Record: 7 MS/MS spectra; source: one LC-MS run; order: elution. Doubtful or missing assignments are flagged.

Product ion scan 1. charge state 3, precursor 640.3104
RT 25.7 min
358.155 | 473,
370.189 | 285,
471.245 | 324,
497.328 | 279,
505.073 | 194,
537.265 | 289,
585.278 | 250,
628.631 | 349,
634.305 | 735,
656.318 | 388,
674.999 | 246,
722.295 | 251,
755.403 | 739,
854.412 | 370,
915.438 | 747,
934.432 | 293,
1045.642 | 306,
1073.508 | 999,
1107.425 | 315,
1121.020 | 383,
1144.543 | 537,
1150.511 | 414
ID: unidentified

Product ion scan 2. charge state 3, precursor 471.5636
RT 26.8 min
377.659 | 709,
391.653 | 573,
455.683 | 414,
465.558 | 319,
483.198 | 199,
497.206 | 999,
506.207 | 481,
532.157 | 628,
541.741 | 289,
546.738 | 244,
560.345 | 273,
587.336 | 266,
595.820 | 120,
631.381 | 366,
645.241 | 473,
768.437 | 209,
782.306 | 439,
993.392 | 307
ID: GNTYWC(+57.02)AKERK - tentative
Explained peaks:
y4	560.35
y5	631.38
b6	782.31
b9-H2O 2+	546.74
precursor-H2O 3+	465.56

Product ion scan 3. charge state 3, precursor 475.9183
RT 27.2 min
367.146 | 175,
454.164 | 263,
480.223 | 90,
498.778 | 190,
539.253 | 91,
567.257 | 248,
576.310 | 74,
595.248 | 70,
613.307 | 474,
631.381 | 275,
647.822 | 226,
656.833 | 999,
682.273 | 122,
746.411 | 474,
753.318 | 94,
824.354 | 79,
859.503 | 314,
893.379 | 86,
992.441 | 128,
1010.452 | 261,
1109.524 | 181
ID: unknown

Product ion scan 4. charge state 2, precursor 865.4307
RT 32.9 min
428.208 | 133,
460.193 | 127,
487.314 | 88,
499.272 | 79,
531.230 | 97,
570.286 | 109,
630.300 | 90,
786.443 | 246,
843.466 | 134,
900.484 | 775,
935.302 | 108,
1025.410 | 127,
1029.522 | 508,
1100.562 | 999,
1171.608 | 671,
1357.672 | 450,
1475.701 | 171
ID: AMAVDAAAEGGPSDLNLK - fairly confident
Explained peaks:
y7	786.44
y8	843.47
y9	900.48
y10	1029.52
y11	1100.56
y12	1171.61
y14	1357.67
b7	630.30

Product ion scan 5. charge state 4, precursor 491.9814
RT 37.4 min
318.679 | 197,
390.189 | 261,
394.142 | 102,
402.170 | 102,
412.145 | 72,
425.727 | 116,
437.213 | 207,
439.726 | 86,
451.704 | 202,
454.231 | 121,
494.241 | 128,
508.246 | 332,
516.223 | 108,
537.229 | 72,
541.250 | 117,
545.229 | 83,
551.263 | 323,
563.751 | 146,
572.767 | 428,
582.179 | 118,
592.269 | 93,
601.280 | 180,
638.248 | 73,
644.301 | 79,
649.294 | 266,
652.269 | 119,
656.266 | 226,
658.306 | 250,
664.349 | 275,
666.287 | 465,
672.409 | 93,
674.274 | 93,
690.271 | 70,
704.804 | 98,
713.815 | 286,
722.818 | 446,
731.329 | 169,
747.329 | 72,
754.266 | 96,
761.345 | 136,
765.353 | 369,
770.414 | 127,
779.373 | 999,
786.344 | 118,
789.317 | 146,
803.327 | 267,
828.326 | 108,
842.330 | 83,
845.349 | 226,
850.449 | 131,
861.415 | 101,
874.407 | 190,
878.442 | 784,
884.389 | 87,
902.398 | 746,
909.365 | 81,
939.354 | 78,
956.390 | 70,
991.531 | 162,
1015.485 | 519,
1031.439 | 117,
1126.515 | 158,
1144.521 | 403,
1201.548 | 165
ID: not identified

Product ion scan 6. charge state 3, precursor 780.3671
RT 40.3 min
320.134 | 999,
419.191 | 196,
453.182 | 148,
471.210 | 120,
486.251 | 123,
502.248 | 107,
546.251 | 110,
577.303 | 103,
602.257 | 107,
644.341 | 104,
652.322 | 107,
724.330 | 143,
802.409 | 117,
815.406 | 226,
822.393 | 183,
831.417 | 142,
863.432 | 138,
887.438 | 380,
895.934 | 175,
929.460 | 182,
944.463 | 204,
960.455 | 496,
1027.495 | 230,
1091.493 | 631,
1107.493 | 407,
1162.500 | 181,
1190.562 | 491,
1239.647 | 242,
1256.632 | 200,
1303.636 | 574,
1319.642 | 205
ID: DGFVM(+15.99)GEGAGVLVMESLEHAM(+15.99)K - leaning or DGFVM(+15.99)GEGAGVLVM(+15.99)ESLEHAMK - doubtful
The peaks do not settle the modification site.
Explained peaks, taking the likeliest candidate:
y4	502.25
y7	831.42
y8	960.46
y9	1091.49
y9 2+	546.25
y10	1190.56
y11	1303.64
y11 2+	652.32
y17 2+	887.44
b4	419.19
y9-CH4SO	1027.50
y11-CH4SO	1239.65

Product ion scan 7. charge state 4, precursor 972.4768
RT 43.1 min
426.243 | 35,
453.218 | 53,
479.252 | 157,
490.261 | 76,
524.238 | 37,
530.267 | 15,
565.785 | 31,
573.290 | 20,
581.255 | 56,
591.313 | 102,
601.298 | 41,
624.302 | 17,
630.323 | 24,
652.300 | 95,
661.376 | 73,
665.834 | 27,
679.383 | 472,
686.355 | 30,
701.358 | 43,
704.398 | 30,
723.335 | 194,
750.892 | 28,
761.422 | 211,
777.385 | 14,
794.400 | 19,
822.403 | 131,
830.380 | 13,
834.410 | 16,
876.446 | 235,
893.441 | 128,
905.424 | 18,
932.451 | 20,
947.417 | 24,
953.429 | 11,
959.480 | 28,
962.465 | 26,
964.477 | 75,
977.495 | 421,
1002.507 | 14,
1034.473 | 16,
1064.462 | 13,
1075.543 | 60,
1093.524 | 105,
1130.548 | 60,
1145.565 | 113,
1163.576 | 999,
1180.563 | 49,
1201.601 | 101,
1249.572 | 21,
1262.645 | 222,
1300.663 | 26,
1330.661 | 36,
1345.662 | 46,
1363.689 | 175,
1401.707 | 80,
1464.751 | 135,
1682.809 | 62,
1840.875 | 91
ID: no confident match

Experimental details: The sample originates from Arabidopsis thaliana. The study asks how loss of ABC1 atypical kinases changes the protein composition of chloroplast plastoglobules and thylakoids in Arabidopsis. Wild type and null mutants abc1k1, abc1k3 and abc1k6 were grown on soil, and plastoglobule and thylakoid proteins were separated on two gels (biological replicates). Each lane was cut into gel slices and analysed by label-free LC-MS/MS. Experimental condition: strain: Col-0; time: 2.5 weeks growth; medium: soil, 16 hour photoperiod. Cleavage enzyme: trypsin. Spectrometer: Q Exactive.